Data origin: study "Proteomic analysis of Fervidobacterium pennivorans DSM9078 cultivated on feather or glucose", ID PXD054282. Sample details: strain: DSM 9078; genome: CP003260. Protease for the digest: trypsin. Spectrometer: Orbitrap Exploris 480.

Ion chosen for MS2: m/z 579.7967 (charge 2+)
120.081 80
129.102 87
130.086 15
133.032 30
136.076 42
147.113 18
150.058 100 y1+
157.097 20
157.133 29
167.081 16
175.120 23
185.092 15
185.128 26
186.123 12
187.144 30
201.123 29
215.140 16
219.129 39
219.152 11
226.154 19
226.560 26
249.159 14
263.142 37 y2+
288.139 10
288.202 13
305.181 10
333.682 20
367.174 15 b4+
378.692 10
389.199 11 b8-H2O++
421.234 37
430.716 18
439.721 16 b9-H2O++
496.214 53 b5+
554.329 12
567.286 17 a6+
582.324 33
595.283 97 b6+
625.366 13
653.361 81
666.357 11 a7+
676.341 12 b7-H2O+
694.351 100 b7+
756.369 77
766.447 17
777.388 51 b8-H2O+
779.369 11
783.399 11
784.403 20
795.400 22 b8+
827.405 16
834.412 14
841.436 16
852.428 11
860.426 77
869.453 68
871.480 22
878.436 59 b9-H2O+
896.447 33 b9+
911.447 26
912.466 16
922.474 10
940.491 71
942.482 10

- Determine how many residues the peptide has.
  Number of residues: 11.

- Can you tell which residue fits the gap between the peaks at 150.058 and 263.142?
  The separation is 113.084, consistent with leucine or isoleucine (L/I) at residue mass 113.084.

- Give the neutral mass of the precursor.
  Computed: 1157.579 Da. Method: (m/z − 1.00728) × 2.

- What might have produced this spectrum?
  TGAHEVVTTIM
How sure: 0.99

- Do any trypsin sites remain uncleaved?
  There are none.

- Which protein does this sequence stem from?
  ABC-type uncharacterized transport system, permease component (Ferpe_0006, H9U9H6), residues 138 to 148.

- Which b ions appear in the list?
  b4, b5, b6, b7, b8 and b9.

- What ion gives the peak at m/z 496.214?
  The ion b5+ accounts for m/z 496.214: the first 5 residues (TGAHE), charge 1+.